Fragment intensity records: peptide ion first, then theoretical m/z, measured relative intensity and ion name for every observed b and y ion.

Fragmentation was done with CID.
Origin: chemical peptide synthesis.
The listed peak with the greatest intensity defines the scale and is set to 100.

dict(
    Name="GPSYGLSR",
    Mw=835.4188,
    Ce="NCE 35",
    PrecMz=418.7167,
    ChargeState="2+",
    peakList=[
    (155.0815, 17, "b2"),
    (175.1190, 3, "y1"),
    (216.6319, 1, "y4 2+"),
    (242.1135, 15, "b3"),
    (262.1510, 16, "y2"),
    (298.1635, 1, "y5 2+"),
    (341.6796, 12, "y6 2+"),
    (375.2350, 21, "y3"),
    (390.2060, 14, "y7 2+"),
    (405.1768, 13, "b4"),
    (432.2565, 100, "y4"),
    (462.1983, 3, "b5"),
    (575.2824, 8, "b6"),
    (595.3198, 41, "y5"),
    (662.3144, 2, "b7"),
    (682.3519, 55, "y6"),
    (779.4046, 1, "y7")
]
)

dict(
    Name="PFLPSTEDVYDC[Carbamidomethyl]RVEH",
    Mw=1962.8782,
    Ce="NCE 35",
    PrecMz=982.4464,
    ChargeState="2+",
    peakList=[
    (285.1194, 1, "y2"),
    (358.2125, 5, "b3"),
    (384.1878, 1, "y3"),
    (455.2653, 1, "b4"),
    (540.2889, 2, "y4"),
    (542.2973, 1, "b5"),
    (596.7562, 1, "y9 2+"),
    (643.3450, 2, "b6"),
    (661.2775, 1, "y10 2+"),
    (700.3195, 42, "y5"),
    (711.8013, 3, "y11 2+"),
    (755.3174, 3, "y12 2+"),
    (772.3876, 3, "b7"),
    (790.8561, 1, "b13 2+"),
    (803.8438, 100, "y13 2+"),
    (815.3464, 10, "y6"),
    (840.3903, 1, "b14 2+"),
    (860.3858, 41, "y14 2+"),
    (887.4146, 12, "b8"),
    (904.9116, 15, "b15 2+"),
    (933.9200, 5, "y15 2+"),
    (986.4829, 1, "b9"),
    (1077.4781, 19, "y8"),
    (1149.5463, 3, "b10"),
    (1192.5051, 12, "y9"),
    (1264.5732, 19, "b11"),
    (1321.5477, 7, "y10"),
    (1422.5955, 5, "y11"),
    (1424.6039, 1, "b12"),
    (1509.6274, 4, "y12"),
    (1580.7050, 2, "b13"),
    (1606.6802, 36, "y13"),
    (1679.7734, 4, "b14"),
    (1719.7643, 1, "y14"),
    (1808.8159, 10, "b15"),
    (1866.8326, 1, "y15")
]
)

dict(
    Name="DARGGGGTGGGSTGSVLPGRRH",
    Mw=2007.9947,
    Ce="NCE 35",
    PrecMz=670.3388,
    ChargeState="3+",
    peakList=[
    (229.1113, 1, "b5 2+"),
    (234.6431, 3, "y3 2+"),
    (257.6221, 1, "b6 2+"),
    (263.1539, 1, "y4 2+"),
    (286.1328, 1, "b7 2+"),
    (311.6802, 3, "y5 2+"),
    (312.1779, 5, "y2"),
    (343.1725, 11, "b3"),
    (365.1674, 1, "b9 2+"),
    (368.2223, 2, "y6 2+"),
    (393.6781, 2, "b10 2+"),
    (400.1939, 1, "b4"),
    (417.7565, 1, "y7 2+"),
    (422.1888, 3, "b11 2+"),
    (457.2154, 6, "b5"),
    (461.2725, 1, "y8 2+"),
    (465.7048, 3, "b12 2+"),
    (468.2790, 17, "y3"),
    (489.7832, 3, "y9 2+"),
    (514.2368, 3, "b6"),
    (516.2287, 2, "b13 2+"),
    (525.3004, 2, "y4"),
    (540.3071, 4, "y10 2+"),
    (571.2583, 11, "b7"),
    (583.8231, 5, "y11 2+"),
    (588.2554, 11, "b15 2+"),
    (622.3532, 11, "y5"),
    (637.7896, 4, "b16 2+"),
    (640.8445, 10, "y13 2+"),
    (672.3060, 1, "b8"),
    (694.3317, 3, "b17 2+"),
    (719.8791, 10, "y15 2+"),
    (729.3275, 5, "b9"),
    (735.4373, 3, "y6"),
    (742.8580, 1, "b18 2+"),
    (748.3898, 8, "y16 2+"),
    (771.3688, 1, "b19 2+"),
    (776.9006, 12, "y17 2+"),
    (786.3489, 6, "b10"),
    (805.4113, 18, "y18 2+"),
    (833.9221, 100, "y19 2+"),
    (834.5057, 100, "y7"),
    (843.3704, 12, "b11"),
    (849.4193, 23, "b20 2+"),
    (927.4699, 27, "b21 2+"),
    (930.4024, 9, "b12"),
    (947.4911, 1, "y21 2+"),
    (978.5591, 1, "y9"),
    (1031.4501, 5, "b13"),
    (1088.4716, 3, "b14"),
    (1166.6389, 1, "y11"),
    (1175.5035, 6, "b15"),
    (1223.6604, 1, "y12"),
    (1274.5720, 9, "b16"),
    (1387.6560, 8, "b17"),
    (1484.7089, 1, "b18"),
    (1541.7302, 1, "b19"),
    (1697.8314, 1, "b20")
]
)

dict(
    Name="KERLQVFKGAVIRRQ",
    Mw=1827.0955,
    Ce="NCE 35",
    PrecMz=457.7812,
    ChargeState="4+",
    peakList=[
    (147.0764, 1, "y1"),
    (153.7644, 1, "y3 3+"),
    (176.4482, 1, "b4 3+"),
    (219.1344, 1, "b5 3+"),
    (224.4819, 1, "y5 3+"),
    (230.1430, 1, "y3 2+"),
    (248.1609, 1, "y6 3+"),
    (252.1572, 1, "b6 3+"),
    (258.1448, 1, "b2"),
    (264.1686, 1, "b4 2+"),
    (267.1681, 1, "y7 3+"),
    (303.1775, 1, "y2"),
    (309.8664, 2, "y8 3+"),
    (328.1979, 1, "b5 2+"),
    (336.2192, 1, "y5 2+"),
    (343.8783, 1, "b8 3+"),
    (358.8892, 5, "y9 3+"),
    (371.7378, 1, "y6 2+"),
    (377.7321, 2, "b6 2+"),
    (386.5645, 1, "b10 3+"),
    (391.9120, 8, "y10 3+"),
    (400.2485, 15, "y7 2+"),
    (414.2459, 1, "b3"),
    (434.5982, 2, "y11 3+"),
    (451.2664, 5, "b7 2+"),
    (457.2820, 1, "b12 3+"),
    (459.2786, 1, "y3"),
    (464.2960, 8, "y8 2+"),
    (472.2929, 1, "y12 3+"),
    (509.3157, 1, "b13 3+"),
    (515.3138, 2, "b8 2+"),
    (524.3266, 15, "y13 3+"),
    (527.3300, 2, "b4"),
    (537.8302, 26, "y9 2+"),
    (567.3408, 100, "y14 3+"),
    (572.3627, 3, "y4"),
    (579.3431, 2, "b10 2+"),
    (587.3644, 41, "y10 2+"),
    (628.8773, 1, "b11 2+"),
    (651.3937, 1, "y11 2+"),
    (655.3886, 1, "b5"),
    (671.4311, 1, "y5"),
    (707.9357, 1, "y12 2+"),
    (742.4683, 1, "y6"),
    (754.4570, 1, "b6"),
    (763.4699, 1, "b13 2+"),
    (901.5254, 1, "b7"),
    (1029.6204, 1, "b8")
]
)

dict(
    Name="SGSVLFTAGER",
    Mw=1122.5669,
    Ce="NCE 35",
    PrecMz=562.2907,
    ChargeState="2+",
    peakList=[
    (175.1190, 2, "y1"),
    (232.0928, 4, "b3"),
    (267.1375, 1, "y5 2+"),
    (304.1616, 5, "y2"),
    (331.1612, 12, "b4"),
    (361.1830, 29, "y3"),
    (397.2138, 1, "y7 2+"),
    (432.2201, 19, "y4"),
    (444.2453, 39, "b5"),
    (446.7480, 2, "y8 2+"),
    (490.2640, 6, "y9 2+"),
    (533.2678, 42, "y5"),
    (591.3137, 15, "b6"),
    (680.3362, 100, "y6"),
    (692.3614, 9, "b7"),
    (763.3985, 11, "b8"),
    (793.4203, 63, "y7"),
    (820.4199, 3, "b9"),
    (892.4887, 7, "y8"),
    (949.4625, 4, "b10"),
    (979.5208, 1, "y9")
]
)

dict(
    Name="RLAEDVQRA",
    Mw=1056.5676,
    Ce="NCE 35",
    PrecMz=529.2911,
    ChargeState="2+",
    peakList=[
    (237.1452, 1, "y4 2+"),
    (246.1561, 2, "y2"),
    (270.1924, 1, "b2"),
    (293.1532, 1, "b5 2+"),
    (294.6586, 1, "y5 2+"),
    (341.2296, 3, "b3"),
    (359.1799, 1, "y6 2+"),
    (374.2146, 2, "y3"),
    (394.6985, 1, "y7 2+"),
    (406.7167, 1, "b7 2+"),
    (451.2405, 1, "y8 2+"),
    (470.2722, 20, "b4"),
    (473.2831, 100, "y4"),
    (484.7672, 26, "b8 2+"),
    (585.2991, 99, "b5"),
    (588.3100, 12, "y5"),
    (684.3675, 14, "b6"),
    (717.3526, 3, "y6"),
    (788.3897, 7, "y7"),
    (812.4261, 14, "b7"),
    (901.4738, 10, "y8"),
    (968.5272, 1, "b8")
]
)

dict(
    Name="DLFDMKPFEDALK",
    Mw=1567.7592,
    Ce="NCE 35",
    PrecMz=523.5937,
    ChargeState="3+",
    peakList=[
    (166.1206, 1, "y3 2+"),
    (229.1183, 7, "b2"),
    (260.1969, 1, "y2"),
    (288.1554, 1, "y5 2+"),
    (331.2340, 2, "y3"),
    (375.6782, 1, "b6 2+"),
    (376.1867, 2, "b3"),
    (410.2160, 2, "y7 2+"),
    (424.2046, 1, "b7 2+"),
    (446.2609, 1, "y4"),
    (474.2635, 2, "y8 2+"),
    (491.2137, 1, "b4"),
    (497.7388, 1, "b8 2+"),
    (539.7837, 5, "y9 2+"),
    (575.3035, 1, "y5"),
    (597.2972, 22, "y10 2+"),
    (619.7736, 1, "b10 2+"),
    (622.2542, 1, "b5"),
    (655.2921, 1, "b11 2+"),
    (670.8314, 100, "y11 2+"),
    (711.8341, 1, "b12 2+"),
    (722.3719, 1, "y6"),
    (727.3734, 1, "y12 2+"),
    (750.3491, 1, "b6"),
    (819.4247, 1, "y7"),
    (847.4019, 1, "b7"),
    (947.5197, 1, "y8"),
    (1078.5602, 1, "y9"),
    (1309.5769, 1, "b11")
]
)

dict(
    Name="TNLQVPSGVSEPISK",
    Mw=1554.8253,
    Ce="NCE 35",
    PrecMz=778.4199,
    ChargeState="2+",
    peakList=[
    (216.0979, 1, "b2"),
    (234.1448, 1, "y2"),
    (329.1819, 2, "b3"),
    (347.2289, 1, "y3"),
    (380.2160, 1, "y7 2+"),
    (408.7267, 2, "y8 2+"),
    (444.2816, 6, "y4"),
    (452.2427, 1, "y9 2+"),
    (457.2405, 2, "b4"),
    (500.7691, 1, "y10 2+"),
    (550.3033, 1, "y11 2+"),
    (556.3090, 8, "b5"),
    (573.3243, 1, "y5"),
    (653.3617, 1, "b6"),
    (660.3563, 5, "y6"),
    (670.8746, 5, "y13 2+"),
    (727.8961, 1, "y14 2+"),
    (740.3937, 1, "b7"),
    (759.4247, 1, "y7"),
    (797.4152, 1, "b8"),
    (816.4462, 3, "y8"),
    (896.4836, 1, "b9"),
    (903.4782, 2, "y9"),
    (983.5156, 1, "b10"),
    (1000.5309, 100, "y10"),
    (1099.5994, 13, "y11"),
    (1112.5582, 2, "b11"),
    (1209.6110, 1, "b12"),
    (1227.6580, 2, "y12"),
    (1322.6951, 1, "b13"),
    (1340.7421, 1, "y13"),
    (1409.7271, 1, "b14")
]
)

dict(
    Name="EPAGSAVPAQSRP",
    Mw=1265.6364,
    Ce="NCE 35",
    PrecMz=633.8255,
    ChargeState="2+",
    peakList=[
    (227.1026, 1, "b2"),
    (272.1717, 1, "y2"),
    (298.1397, 1, "b3"),
    (328.1797, 1, "y6 2+"),
    (355.1612, 1, "b4"),
    (359.2037, 4, "y3"),
    (413.2325, 1, "y8 2+"),
    (442.1932, 1, "b5"),
    (485.2592, 1, "y10 2+"),
    (487.2623, 2, "y4"),
    (513.2303, 1, "b6"),
    (520.7778, 1, "y11 2+"),
    (558.2994, 3, "y5"),
    (569.3042, 1, "y12 2+"),
    (576.2938, 6, "b12 2+"),
    (612.2988, 8, "b7"),
    (655.3522, 100, "y6"),
    (709.3515, 1, "b8"),
    (754.4206, 12, "y7"),
    (780.3887, 1, "b9"),
    (825.4577, 8, "y8"),
    (908.4472, 1, "b10"),
    (912.4897, 2, "y9"),
    (969.5112, 1, "y10"),
    (995.4792, 1, "b11"),
    (1040.5483, 1, "y11"),
    (1151.5803, 1, "b12")
]
)

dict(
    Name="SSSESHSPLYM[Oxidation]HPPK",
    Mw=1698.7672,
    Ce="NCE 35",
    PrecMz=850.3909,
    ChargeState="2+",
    peakList=[
    (244.1656, 3, "y2"),
    (341.2183, 80, "y3"),
    (391.1460, 2, "b4"),
    (478.1780, 8, "b5"),
    (478.2773, 8, "y4"),
    (543.2761, 1, "y9 2+"),
    (611.7559, 4, "b11 2+"),
    (611.8055, 4, "y10 2+"),
    (615.2369, 32, "b6"),
    (625.3126, 15, "y5"),
    (655.3215, 18, "y11 2+"),
    (680.2853, 5, "b12 2+"),
    (702.2689, 71, "b7"),
    (719.8428, 9, "y12 2+"),
    (728.8117, 5, "b13 2+"),
    (763.3588, 16, "y13 2+"),
    (777.3381, 8, "b14 2+"),
    (788.3760, 16, "y6"),
    (799.3217, 2, "b8"),
    (901.4600, 2, "y7"),
    (912.4058, 9, "b9"),
    (998.5128, 100, "y8"),
    (1075.4691, 13, "b10"),
    (1085.5448, 66, "y9"),
    (1222.5045, 26, "b11"),
    (1222.6038, 26, "y10"),
    (1309.6357, 4, "y11"),
    (1359.5634, 71, "b12"),
    (1438.6783, 1, "y12"),
    (1456.6162, 1, "b13"),
    (1525.7104, 3, "y13")
]
)

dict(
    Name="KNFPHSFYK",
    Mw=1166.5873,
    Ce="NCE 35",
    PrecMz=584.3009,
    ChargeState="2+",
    peakList=[
    (243.1452, 5, "b2"),
    (244.1368, 3, "b4 2+"),
    (310.1761, 13, "y2"),
    (341.1714, 3, "y5 2+"),
    (356.1823, 4, "b6 2+"),
    (389.6978, 3, "y6 2+"),
    (390.2136, 14, "b3"),
    (429.7165, 4, "b7 2+"),
    (457.2445, 9, "y3"),
    (463.2320, 7, "y7 2+"),
    (487.2664, 5, "b4"),
    (511.2481, 29, "b8 2+"),
    (520.2534, 48, "y8 2+"),
    (544.2766, 36, "y4"),
    (624.3253, 14, "b5"),
    (681.3355, 13, "y5"),
    (711.3573, 7, "b6"),
    (778.3882, 94, "y6"),
    (858.4257, 15, "b7"),
    (925.4567, 44, "y7"),
    (1021.4890, 36, "b8"),
    (1039.4996, 100, "y8")
]
)

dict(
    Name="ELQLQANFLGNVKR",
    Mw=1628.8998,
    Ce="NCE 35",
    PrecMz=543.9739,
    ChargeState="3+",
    peakList=[
    (152.1106, 1, "y2 2+"),
    (175.1190, 1, "y1"),
    (201.6448, 1, "y3 2+"),
    (243.1339, 2, "b2"),
    (258.6663, 1, "y4 2+"),
    (287.1770, 5, "y5 2+"),
    (303.2139, 1, "y2"),
    (343.7190, 2, "y6 2+"),
    (371.1925, 2, "b3"),
    (402.2823, 1, "y3"),
    (417.2532, 4, "y7 2+"),
    (474.2747, 27, "y8 2+"),
    (484.2766, 2, "b4"),
    (509.7932, 98, "y9 2+"),
    (516.3253, 1, "y4"),
    (573.8226, 68, "y10 2+"),
    (630.3646, 100, "y11 2+"),
    (683.3723, 1, "b6"),
    (686.4308, 4, "y6"),
    (694.3939, 32, "y12 2+"),
    (750.9359, 1, "y13 2+"),
    (797.4152, 1, "b7"),
    (833.4992, 1, "y7"),
    (944.4836, 1, "b8"),
    (947.5421, 1, "y8"),
    (1018.5792, 1, "y9"),
    (1114.5891, 1, "b10"),
    (1327.7004, 1, "b12")
]
)